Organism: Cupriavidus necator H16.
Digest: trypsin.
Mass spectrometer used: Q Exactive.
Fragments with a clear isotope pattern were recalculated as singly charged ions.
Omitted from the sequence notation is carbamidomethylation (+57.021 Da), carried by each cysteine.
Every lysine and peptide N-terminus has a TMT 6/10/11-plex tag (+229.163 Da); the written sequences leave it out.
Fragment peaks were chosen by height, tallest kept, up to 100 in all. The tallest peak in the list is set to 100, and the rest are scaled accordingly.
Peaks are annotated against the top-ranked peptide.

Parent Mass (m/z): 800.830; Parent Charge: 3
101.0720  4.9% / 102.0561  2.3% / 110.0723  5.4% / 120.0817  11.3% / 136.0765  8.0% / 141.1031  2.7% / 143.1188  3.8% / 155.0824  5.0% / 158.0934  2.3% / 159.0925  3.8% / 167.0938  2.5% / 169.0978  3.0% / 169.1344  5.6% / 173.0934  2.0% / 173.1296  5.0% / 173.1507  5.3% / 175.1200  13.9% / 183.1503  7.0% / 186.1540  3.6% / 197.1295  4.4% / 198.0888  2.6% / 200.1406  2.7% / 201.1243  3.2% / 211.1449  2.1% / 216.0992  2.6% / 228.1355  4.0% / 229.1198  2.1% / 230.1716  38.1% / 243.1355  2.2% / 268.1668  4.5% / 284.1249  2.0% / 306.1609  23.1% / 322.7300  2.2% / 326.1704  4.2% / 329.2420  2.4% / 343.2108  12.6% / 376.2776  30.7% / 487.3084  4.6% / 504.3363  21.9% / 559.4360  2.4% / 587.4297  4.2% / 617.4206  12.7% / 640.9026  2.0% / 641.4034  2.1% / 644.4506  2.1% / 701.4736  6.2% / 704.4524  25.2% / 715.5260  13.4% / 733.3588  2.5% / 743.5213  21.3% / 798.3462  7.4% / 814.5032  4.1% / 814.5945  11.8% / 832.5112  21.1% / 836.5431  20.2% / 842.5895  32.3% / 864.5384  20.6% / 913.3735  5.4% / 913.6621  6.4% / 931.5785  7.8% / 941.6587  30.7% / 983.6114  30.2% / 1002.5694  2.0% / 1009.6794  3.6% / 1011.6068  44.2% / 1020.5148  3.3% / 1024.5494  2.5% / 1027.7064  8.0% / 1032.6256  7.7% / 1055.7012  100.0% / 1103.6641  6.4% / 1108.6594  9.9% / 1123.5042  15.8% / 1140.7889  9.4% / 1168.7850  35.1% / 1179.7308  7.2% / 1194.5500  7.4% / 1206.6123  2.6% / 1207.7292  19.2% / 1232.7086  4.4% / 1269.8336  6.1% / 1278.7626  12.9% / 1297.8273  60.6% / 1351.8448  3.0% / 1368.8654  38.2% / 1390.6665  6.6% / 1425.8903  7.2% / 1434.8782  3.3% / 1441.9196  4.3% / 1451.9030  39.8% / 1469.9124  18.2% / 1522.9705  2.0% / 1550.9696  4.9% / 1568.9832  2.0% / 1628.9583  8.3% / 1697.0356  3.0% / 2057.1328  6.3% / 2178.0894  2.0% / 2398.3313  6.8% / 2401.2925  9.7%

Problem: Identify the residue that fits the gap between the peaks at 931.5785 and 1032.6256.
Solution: The gap is 101.0471, which matches threonine (T), residue mass 101.0477.

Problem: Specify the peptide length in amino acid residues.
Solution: A total of 16 residues.

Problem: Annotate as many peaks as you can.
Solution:
376.28 y1
504.34 y2
617.42 y3
704.45 y4
832.51 y5
931.58 y6
1032.63 y7
1103.66 y8
1232.71 y9
587.43 b1
644.45 b2
322.73 b2++
743.52 b3
842.59 b4
941.66 b5
1055.70 b6
1168.79 b7
1297.83 b8
1368.87 b9
1469.91 b10
1568.98 b11
1697.04 b12
487.31 y2-NH3
814.50 y5-H2O
640.90 b8-NH3++
1351.84 b9-NH3
1451.90 b10-H2O
1550.97 b11-H2O
559.44 a1
715.53 a3
814.59 a4
913.66 a5
1027.71 a6
1140.79 a7
1269.83 a8
1441.92 a10
155.08 int. AT-H2O
173.09 int. AT
173.13 int. TV-CO
198.09 int. QS-H2O
200.14 int. NI-CO
201.12 int. TV
216.10 int. QS
228.14 int. NI
243.14 int. IE
101.07 Imm-Q
102.06 Imm-E
230.17 cleaved tag
641.40 b8-NH3++ 13C

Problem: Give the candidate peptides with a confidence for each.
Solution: KGVVVNIEATVQSIQK
Confidence: near certain, 99%
Other candidates: none

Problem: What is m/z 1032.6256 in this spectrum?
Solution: Identity of m/z 1032.6256: y7 - the last 7 residues (TVQSIQK), charge 1+.